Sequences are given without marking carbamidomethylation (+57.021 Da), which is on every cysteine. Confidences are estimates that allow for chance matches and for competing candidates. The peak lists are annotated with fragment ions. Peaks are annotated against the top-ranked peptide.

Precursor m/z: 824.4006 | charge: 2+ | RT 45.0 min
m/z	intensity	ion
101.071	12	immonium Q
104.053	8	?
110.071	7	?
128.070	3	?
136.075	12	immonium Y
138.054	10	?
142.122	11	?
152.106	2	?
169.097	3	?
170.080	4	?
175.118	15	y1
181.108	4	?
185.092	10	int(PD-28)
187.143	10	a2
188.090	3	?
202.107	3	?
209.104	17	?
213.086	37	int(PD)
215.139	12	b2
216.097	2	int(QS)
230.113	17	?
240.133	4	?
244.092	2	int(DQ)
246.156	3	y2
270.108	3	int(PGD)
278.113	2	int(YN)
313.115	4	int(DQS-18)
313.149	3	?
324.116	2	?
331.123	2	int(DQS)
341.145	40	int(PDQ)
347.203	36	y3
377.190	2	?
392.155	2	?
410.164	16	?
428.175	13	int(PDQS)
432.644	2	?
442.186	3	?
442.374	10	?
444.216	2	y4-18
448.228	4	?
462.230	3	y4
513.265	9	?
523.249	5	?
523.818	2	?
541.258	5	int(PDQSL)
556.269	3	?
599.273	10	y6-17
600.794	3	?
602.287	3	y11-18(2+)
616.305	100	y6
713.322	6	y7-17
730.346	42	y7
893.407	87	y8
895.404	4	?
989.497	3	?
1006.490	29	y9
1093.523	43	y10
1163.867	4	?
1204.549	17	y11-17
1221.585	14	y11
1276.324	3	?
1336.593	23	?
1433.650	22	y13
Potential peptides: {"LTPDQSLYNPGDTAR": 0.99}
Mods: none; Elemental formula: C70H110N20O26; Monoisotopic mass: 1646.7900 Da; Mass error: -2.0 ppm; Share of listed intensity explained: 75%; Backbone bonds with an ion: 11 of 14; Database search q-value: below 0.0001; Protein match: Alpha-2-macroglobulin domain-containing protein (HMPREF9195_01660, A0AA87NR55); Measured neutral mass: 1646.787 Da; Order taken from the database: L1-T2, P3-D4, P10-G11

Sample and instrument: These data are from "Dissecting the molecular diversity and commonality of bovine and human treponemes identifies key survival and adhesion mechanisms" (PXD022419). Experimental condition: material: cell pellet. Proteolytic enzyme: trypsin. Instrument used: Q Exactive.